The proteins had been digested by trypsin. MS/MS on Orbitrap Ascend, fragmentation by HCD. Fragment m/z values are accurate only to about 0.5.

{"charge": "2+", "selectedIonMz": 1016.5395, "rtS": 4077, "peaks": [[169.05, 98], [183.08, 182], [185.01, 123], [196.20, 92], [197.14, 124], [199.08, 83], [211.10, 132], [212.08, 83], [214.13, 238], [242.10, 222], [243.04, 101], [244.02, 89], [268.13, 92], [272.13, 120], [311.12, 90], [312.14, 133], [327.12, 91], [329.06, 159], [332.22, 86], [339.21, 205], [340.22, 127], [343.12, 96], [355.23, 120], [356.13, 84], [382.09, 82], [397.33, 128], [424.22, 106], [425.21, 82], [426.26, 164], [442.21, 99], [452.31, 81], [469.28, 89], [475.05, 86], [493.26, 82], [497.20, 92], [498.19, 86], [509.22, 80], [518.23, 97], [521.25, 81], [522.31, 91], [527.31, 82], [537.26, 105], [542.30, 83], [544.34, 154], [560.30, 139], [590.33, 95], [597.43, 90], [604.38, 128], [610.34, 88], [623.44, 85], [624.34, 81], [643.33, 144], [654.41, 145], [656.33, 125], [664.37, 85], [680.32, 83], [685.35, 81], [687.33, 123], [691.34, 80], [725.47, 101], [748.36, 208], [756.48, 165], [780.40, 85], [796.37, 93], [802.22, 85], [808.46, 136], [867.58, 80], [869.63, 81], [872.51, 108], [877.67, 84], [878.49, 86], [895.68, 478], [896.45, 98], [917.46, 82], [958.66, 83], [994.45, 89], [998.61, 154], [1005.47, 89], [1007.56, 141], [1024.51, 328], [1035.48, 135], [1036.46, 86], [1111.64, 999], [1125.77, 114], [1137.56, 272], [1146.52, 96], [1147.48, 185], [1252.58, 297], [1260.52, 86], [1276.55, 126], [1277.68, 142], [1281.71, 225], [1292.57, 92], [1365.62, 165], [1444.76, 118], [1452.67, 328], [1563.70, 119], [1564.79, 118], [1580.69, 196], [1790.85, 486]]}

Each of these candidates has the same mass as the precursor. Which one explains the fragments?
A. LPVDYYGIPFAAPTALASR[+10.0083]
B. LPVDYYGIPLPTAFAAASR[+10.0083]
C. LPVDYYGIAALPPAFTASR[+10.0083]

A, that is, LPVDYYGIPFAAPTALASR[+10.0083].

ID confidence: 99%
Interpreted peaks: a2 = 183.08, y1 = 185.01, b2 = 211.10, y2 = 272.13, y3 = 343.12, a4 = 397.33, y5-H2O = 509.22, y5 = 527.31, a5 = 560.30, y6-H2O = 610.34, y7 = 725.47, a7 = 780.40, y8 = 796.37, b7 = 808.46, y9 = 867.58, p-H2O++ = 1007.56, y11 = 1111.64, b10-H2O = 1147.48, y13 = 1281.71, y14 = 1444.76